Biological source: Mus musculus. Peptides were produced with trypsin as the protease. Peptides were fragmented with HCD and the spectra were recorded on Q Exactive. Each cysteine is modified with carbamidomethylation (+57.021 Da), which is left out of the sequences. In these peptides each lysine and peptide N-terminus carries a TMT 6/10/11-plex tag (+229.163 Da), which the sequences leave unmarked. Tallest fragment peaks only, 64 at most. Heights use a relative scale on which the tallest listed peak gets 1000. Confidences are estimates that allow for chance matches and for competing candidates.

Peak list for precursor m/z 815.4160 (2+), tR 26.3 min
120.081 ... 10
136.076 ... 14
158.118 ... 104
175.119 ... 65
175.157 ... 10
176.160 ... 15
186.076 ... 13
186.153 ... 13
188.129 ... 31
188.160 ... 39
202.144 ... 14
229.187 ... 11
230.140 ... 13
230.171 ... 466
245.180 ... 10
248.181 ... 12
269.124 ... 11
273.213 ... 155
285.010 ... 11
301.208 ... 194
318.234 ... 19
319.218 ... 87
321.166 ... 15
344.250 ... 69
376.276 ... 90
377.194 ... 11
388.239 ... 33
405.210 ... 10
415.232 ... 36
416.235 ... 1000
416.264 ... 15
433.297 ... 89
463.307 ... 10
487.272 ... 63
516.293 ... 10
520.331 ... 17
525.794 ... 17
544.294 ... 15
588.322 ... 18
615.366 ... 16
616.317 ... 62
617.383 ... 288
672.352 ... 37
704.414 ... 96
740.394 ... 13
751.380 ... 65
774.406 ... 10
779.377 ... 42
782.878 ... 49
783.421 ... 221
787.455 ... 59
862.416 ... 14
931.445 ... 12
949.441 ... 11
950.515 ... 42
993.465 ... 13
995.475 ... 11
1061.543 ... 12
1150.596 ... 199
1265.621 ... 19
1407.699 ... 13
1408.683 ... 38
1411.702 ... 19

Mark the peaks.
imm. Y: 136.08
tag ion: 230.17
a1: 273.21
b1: 301.21
y1: 376.28
a2: 388.24
b2: 416.24
y2: 433.30
b3: 487.27
y3: 520.33
a4: 588.32
b4: 616.32
y4: 617.38
y5: 704.41
a5: 751.38
b5: 779.38
p-CH4SO^2: 783.42
y6-CH4SO: 787.46
b6-CH4SO: 862.42
y7-CH4SO: 950.52
y9-CH4SO: 1150.60
y10-CH4SO: 1265.62

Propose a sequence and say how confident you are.
AN[Deamidated]AEYM[Oxidation]SPSGK (firm)

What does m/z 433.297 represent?
Identity of m/z 433.297: y2 - the last 2 residues (GK), charge 1+.

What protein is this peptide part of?
Metaxin-2 (Mtx2, O88441), residues 61 to 71.